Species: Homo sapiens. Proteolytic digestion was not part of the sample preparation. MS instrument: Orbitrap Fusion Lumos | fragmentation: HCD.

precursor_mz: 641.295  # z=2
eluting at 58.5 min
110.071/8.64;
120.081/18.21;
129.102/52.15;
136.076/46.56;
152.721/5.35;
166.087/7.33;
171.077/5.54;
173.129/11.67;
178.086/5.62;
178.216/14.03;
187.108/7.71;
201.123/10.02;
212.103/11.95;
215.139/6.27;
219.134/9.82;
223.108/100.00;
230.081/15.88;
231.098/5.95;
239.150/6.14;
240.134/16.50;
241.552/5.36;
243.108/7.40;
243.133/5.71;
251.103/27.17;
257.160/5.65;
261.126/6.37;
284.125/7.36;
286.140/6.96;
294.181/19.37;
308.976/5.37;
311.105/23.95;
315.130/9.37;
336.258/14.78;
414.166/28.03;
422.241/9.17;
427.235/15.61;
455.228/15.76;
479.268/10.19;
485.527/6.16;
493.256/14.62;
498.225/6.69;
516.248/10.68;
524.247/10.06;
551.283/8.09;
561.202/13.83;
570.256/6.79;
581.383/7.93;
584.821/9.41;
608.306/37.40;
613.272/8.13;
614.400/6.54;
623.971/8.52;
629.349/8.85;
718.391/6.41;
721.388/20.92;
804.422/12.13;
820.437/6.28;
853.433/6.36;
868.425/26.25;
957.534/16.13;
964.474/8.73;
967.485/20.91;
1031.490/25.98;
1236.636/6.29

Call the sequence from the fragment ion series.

Precursor m/z 641.295 at 2+ works out to 1280.575 Da neutral mass.

y ladder (C-terminus first), start = water + proton (19.018):
y1 166.087: +147.069 = F
y2 294.181: +128.094 = K
y3 422.241: +128.060 = Q
y4 551.283: +129.042 = E
y5 608.306: +57.023 = G
y6 721.388: +113.082 = L/I
y7 868.425: +147.037 = M(+15.99)
y8 1031.490: +163.065 = Y
Taking the last y ion from MH+ leaves 250.09 = possibly C + F, or S + Y

Beginning at a proton (1.007), read the b ions from the N-terminus:
b2 251.103: +250.096 = possibly C + F, or S + Y
b3 414.166: +163.063 = Y
b4 561.202: +147.036 = M(+15.99)

These steps get as far as {250.096}YM(ox)LGEQKF, leaving the gaps open. Each L may be isoleucine.

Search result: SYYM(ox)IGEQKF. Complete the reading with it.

250.096: SY, 250.095 by calculation
Calculated mass 1280.575 Da; observed 1280.575 Da.

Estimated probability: 0.99
Matched peaks:
- y1, 166.087
- y2, 294.181
- y3, 422.241
- y4, 551.283
- y5, 608.306
- y6, 721.388
- y7, 868.425
- y8, 1031.490
- y8 2+, 516.248
- b2, 251.103
- b3, 414.166
- b4, 561.202
- y7-CH4SO, 804.422
- y8-CH4SO, 967.485
- a2, 223.108
- internal QK, 257.160
- internal M(ox)I, 261.126
- internal YM(ox), 311.105
- internal GEQ, 315.130
- imm. F, 120.081
- imm. Y, 136.076